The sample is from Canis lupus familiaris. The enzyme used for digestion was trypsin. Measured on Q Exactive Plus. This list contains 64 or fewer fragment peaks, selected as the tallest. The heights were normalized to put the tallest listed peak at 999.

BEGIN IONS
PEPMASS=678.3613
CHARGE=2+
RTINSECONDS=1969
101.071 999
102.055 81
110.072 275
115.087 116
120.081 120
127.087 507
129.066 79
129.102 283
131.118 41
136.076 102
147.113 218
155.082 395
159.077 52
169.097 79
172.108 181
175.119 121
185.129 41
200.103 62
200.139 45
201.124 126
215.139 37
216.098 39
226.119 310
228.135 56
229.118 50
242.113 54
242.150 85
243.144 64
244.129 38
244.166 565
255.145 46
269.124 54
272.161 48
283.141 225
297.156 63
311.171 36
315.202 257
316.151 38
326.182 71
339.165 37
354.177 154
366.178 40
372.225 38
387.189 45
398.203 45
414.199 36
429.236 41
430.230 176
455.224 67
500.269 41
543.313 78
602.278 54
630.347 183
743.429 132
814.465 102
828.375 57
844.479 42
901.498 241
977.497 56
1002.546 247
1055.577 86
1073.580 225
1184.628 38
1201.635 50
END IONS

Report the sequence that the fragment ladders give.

The precursor m/z of 678.3613 at charge 2+ translates to a neutral mass of 1354.708 Da.

Beginning at water plus a proton (19.018), read the y ions from the C-terminus:
y1 147.113: +128.095 = K
y2 244.166: +97.053 = P
y3 315.202: +71.036 = A
y4 430.230: +115.028 = D
y5 543.313: +113.083 = L/I
y6 630.347: +87.034 = S
y7 743.429: +113.082 = L/I
y8 814.465: +71.036 = A
y9 901.498: +87.033 = S
y10 1002.546: +101.048 = T
y11 1073.580: +71.034 = A
y12 1201.635: +128.055 = Q
MH+ exceeds the last y ion by 154.08, corresponding to a gap that may be G + P (this step gives no order)

The b ions, taken from the N-terminus, build up from a proton (1.007):
b2 155.082: +154.075 = a gap that may be G + P (this step gives no order)
b3 283.141: +128.059 = Q
b4 354.177: +71.036 = A
b5 455.224: +101.047 = T

Reading, N- to C-terminus: (154.075 Da)QATSALSLDAPK (unresolved stretches are given as masses). Any L could be I.

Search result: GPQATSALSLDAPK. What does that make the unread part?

GP weighs 154.074, for the gap of 154.075.
Peptide mass: 1354.709 Da (calculated).

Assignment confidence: 0.99
Peak labels: Imm-Q 101.07, y2 244.17, a2 127.09, b2 155.08, PQ internal 226.12, y1-H2O 129.10, y3 315.20, y10 1002.55, y9 901.50, y11 1073.58, b3 283.14, y1 147.11, y6 630.35, QA-CO internal 172.11, y4 430.23, b4 354.18, y7 743.43, LS internal 201.12, y8 814.47, y11-H2O 1055.58, AP internal 169.10, y5 543.31, a4 326.18, b5 455.22, PQA internal 297.16, QA internal 200.10, SA internal 159.08, LD internal 229.12, y12 1201.64, SAL internal 272.16, a3 255.15, SLDA internal 387.19, PQAT internal 398.20, AL internal 185.13, LSLD internal 429.24, SLD internal 316.15